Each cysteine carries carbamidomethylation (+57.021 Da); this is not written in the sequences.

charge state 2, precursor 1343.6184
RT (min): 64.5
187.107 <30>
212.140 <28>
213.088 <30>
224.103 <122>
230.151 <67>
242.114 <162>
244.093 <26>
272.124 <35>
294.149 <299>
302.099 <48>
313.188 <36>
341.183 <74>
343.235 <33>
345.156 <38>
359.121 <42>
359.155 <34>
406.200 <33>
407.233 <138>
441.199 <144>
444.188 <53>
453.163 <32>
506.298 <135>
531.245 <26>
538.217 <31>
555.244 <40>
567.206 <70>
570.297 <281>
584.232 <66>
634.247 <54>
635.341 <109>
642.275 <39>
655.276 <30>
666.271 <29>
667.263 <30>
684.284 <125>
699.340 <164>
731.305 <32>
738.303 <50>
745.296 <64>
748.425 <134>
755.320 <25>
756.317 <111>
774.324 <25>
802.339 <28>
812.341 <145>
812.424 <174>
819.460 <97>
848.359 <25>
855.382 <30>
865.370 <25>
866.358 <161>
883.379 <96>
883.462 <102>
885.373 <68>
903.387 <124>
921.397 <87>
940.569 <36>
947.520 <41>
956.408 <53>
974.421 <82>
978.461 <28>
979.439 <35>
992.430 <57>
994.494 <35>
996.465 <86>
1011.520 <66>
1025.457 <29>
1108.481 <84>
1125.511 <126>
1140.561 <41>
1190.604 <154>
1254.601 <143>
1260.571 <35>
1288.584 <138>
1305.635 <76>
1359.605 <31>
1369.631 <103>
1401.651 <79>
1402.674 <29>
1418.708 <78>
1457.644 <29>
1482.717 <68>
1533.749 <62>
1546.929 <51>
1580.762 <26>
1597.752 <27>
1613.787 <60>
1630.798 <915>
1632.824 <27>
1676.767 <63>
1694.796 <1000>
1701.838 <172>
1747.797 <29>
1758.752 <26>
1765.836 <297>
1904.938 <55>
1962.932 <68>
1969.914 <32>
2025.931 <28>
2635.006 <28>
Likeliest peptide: ATSVGDEGGFAPDLDNEQALEYIM[+15.9949]K - almost certain, 99%
Elemental formula: C115H176N28O44S | Precursor mass error: +4.0 ppm | Share of listed intensity explained: 70% | Bond coverage: 17 of 24 | Protein match: Enolase (eno, A0AAE6M6D2) | Order not fixed by the main ion series: A1-D6, E7-G8, M24-K25
Annotated peaks:
* 294.149 = y2
* 407.233 = y3
* 570.297 = y4
* 699.340 = y5
* 812.424 = y6
* 883.462 = y7
* 1011.520 = y8
* 1140.561 = y9
* 1254.601 = y10
* 1369.631 = y11
* 1482.717 = y12
* 1597.752 = y13
* 1694.796 = y14
* 1765.836 = y15
* 1969.914 = y17
* 531.245 = b6
* 774.324 = b9
* 921.397 = b10
* 992.430 = b11
* 230.151 = y2-CH4SO
* 343.235 = y3-CH4SO
* 506.298 = y4-CH4SO
* 635.341 = y5-CH4SO
* 748.425 = y6-CH4SO
* 819.460 = y7-CH4SO
* 947.520 = y8-CH4SO
* 994.494 = y8-NH3
* 1190.604 = y10-CH4SO
* 1305.635 = y11-CH4SO
* 1533.749 = y13-CH4SO
* 1630.798 = y14-CH4SO
* 1701.838 = y15-CH4SO
* 242.114 = b3-H2O
* 341.183 = b4-H2O
* 642.275 = b7-H2O
* 756.317 = b9-H2O
* 903.387 = b10-H2O
* 974.421 = b11-H2O
* 187.107 = int(SV)
* 213.088 = int(PD)
* 244.093 = int(NE)
* 272.124 = int(VGD)
* 302.099 = int(GDE)
* 313.188 = int(QAL)
* 359.121 = int(DNE)
* 359.155 = int(SVGD)
* 406.200 = int(LEY)
* 441.199 = int(PDLD)
* 555.244 = int(PDLDN)
* 684.284 = int(PDLDNE)

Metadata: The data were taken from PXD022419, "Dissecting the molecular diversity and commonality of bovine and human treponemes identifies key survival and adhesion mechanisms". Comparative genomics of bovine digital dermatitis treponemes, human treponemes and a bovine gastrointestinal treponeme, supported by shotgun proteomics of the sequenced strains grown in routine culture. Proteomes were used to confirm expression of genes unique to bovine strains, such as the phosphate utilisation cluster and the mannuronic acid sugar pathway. Sample conditions: organism: Treponema phagedenis; material: cell pellet. Digestion protease: trypsin. Instrument used: Q Exactive.